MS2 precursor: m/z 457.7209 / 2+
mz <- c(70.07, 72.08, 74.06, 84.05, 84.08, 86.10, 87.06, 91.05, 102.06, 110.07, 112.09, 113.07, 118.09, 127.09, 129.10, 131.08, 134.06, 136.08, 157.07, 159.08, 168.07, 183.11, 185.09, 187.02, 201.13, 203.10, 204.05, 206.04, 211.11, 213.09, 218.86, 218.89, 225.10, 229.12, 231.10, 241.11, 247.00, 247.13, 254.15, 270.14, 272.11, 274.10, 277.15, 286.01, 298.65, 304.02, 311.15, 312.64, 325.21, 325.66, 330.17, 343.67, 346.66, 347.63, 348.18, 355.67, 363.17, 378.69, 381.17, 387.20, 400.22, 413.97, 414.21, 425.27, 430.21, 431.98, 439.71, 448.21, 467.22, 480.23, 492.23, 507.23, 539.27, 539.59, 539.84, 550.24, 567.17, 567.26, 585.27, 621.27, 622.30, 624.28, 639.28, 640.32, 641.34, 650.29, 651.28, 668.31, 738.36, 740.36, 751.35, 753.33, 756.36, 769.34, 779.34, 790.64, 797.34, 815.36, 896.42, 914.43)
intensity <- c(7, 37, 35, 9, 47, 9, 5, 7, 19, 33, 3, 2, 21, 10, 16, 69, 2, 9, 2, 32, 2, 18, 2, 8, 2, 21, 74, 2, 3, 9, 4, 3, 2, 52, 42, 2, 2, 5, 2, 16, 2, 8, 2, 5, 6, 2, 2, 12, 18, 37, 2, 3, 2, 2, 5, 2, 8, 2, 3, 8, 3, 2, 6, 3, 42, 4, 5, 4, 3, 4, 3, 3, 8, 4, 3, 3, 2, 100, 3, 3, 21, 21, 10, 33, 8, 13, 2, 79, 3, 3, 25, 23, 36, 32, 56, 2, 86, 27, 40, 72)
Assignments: {"imm(V)": 72.08, "imm(T)": 74.06, "imm(E-H2O)": 84.05, "imm(E)": 102.06, "imm(H)": 110.07, "imm(R-NH3)": 112.09, "y1": 118.09, "a2": 131.08, "b2": 159.08, "internal-TE-CO": 203.10, "internal-TE-H2O": 213.09, "y2-H2O": 229.12, "internal-TE": 231.10, "y2": 247.13, "b3": 274.10, "b6-H2O 2+": 325.66, "y3-H2O": 330.17, "y3": 348.18, "y6 2+": 378.69, "y7 2+": 414.21, "b4": 430.21, "y4-H2O": 467.22, "internal-ADRH": 480.23, "a5": 539.27, "b5-NH3": 550.24, "b5": 567.26, "a6": 640.32, "y5": 641.34, "b6-H2O": 650.29, "b6-NH3": 651.28, "b6": 668.31, "y6-H2O": 738.36, "y6": 756.36, "b7-H2O": 779.34, "b7": 797.34, "precursor": 914.43}
Peptide call: SADRHTEV
Confidence: very high, 99%
Close rivals: -
Modifications: none; Molecular formula: C36H59N13O15; Precursor error: +2.1 ppm; Explained intensity: 63%; Bonds covered: 7 of 7; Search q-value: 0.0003; Protein match: Protein numb homolog (NUMB, P49757); Position in protein: 599-606; Species: Homo sapiens; Precursor neutral mass: 913.427 Da; Order not fixed by the main ion series: none

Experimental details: Sample: Homo sapiens. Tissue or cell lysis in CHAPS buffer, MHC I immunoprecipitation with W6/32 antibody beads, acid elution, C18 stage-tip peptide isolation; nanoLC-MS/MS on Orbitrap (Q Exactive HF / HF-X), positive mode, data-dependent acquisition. Experimental condition: extract: MHC class I immunoprecipitated peptides. The workflow contained no protease digestion step.